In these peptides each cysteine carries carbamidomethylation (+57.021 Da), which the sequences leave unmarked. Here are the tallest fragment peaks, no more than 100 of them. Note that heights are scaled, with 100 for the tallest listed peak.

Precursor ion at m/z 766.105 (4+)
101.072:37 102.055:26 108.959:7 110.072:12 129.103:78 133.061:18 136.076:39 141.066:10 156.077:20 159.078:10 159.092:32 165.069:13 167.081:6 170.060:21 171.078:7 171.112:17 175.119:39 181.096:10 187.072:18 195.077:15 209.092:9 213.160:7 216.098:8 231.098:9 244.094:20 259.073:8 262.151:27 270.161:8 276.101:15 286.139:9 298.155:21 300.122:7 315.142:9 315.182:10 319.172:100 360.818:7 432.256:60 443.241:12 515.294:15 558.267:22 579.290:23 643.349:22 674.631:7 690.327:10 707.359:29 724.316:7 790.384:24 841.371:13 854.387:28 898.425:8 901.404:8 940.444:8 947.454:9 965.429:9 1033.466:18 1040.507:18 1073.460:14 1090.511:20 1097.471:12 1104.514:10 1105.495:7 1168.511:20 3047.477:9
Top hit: KWQDQSGQDKYSTEIVADQM(+15.99)QM(+15.99)LGSR - 0.99
Modifications: oxidation on M20 and oxidation on M22 | Molecular formula: C127H201N37O47S2 | Explained intensity: 64% | Cleavages seen: 13 of 25 | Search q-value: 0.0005 | Order taken from the database: K1-W2, Q5-D9, K10-E14, I15-V16, D18-Q19, M20-Q21
Fragment matches: 101.072 -> imm(Q); 102.055 -> imm(E); 136.076 -> imm(Y); 159.078 -> internal AD-CO; 159.092 -> imm(W); 171.112 -> internal VA; 175.119 -> y1; 187.072 -> internal AD; 213.160 -> internal IV; 216.098 -> internal QS; 231.098 -> internal TE; 244.094 -> internal QD; 262.151 -> y2; 276.101 -> internal QM(+15.99); 286.139 -> internal VAD; 298.155 -> b2-NH3; 315.182 -> b2; 319.172 -> y3; 432.256 -> y4; 443.241 -> b3; 515.294 -> y5-CH4SO; 558.267 -> b4; 579.290 -> y5; 643.349 -> y6-CH4SO; 690.327 -> y6-NH3; 790.384 -> y7-CH4SO; 841.371 -> b14++; 854.387 -> y7; 947.454 -> b16++; 1073.460 -> b9; 1097.471 -> y9; 1104.514 -> b19++; 1168.511 -> y10

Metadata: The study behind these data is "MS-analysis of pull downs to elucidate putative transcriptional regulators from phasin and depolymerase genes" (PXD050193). Species: Cupriavidus necator H16. Promoter pull-down assays with crude protein extracts of a Ralstonia eutropha (Cupriavidus necator) H16-derived PHA copolymer-producing strain were used to find putative transcriptional regulators of the phasin gene phaP1 and the depolymerase genes phaZ3 and phaZ5. Extracts came from the growth phase (24 h, basal PHA) and the PHA-accumulation phase (72 h) on canola oil. Sample conditions: strain: Re2058/pCB113 (derived from H16); material: promoter pull-down eluate from crude protein extract; medium: mineral salts medium with canola oil and urea; treatment: promoter DNA pull-down. Enzymatic digestion was performed using trypsin. Instrument for these spectra: Q Exactive HF. Fragments with a clear isotope pattern were recalculated as singly charged ions.